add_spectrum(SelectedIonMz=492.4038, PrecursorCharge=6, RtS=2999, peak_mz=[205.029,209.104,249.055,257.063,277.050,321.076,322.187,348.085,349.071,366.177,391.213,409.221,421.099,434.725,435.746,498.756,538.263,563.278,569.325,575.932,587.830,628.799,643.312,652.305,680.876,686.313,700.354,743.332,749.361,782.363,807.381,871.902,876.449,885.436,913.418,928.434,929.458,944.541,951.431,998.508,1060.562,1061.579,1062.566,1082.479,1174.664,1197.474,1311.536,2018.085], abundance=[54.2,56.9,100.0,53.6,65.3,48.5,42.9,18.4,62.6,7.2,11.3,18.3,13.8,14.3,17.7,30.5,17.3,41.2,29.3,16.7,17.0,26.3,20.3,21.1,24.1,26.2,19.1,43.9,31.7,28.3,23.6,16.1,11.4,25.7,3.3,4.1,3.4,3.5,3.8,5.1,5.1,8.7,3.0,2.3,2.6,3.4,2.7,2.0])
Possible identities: {"AHLSENELEALEKNDMEQMKYRDR": "very high"}
Modifications: none
Elemental formula: C122H197N37O44S2
Calculated mass: 2948.3757 Da
Share of listed intensity explained: 36%
Cleavages seen: 14 of 23
Protein's organism: Mus musculus
Measured neutral mass: 2948.379 Da
Residues whose order the peaks leave open: A1-H2, E7-A10, M19-R24
Matched peaks: 434.725: y6^2+; 498.756: y7^2+; 563.278: y8^2+; 628.799: y9^2+; 686.313: y10^2+; 743.332: y11^2+; 807.381: y12^2+; 871.902: y13^2+; 928.434: y14^2+; 209.104: b2; 322.187: b3; 409.221: b4; 538.263: b5; 652.305: b6; 391.213: b4-18

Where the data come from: The biological source of the sample is Mus musculus. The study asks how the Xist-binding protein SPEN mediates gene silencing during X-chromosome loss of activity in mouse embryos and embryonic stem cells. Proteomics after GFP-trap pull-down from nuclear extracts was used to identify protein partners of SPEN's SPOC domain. Peptides were produced with trypsin as the protease. Tandem mass spectra were obtained on Q Exactive HF-X by means of HCD fragmentation.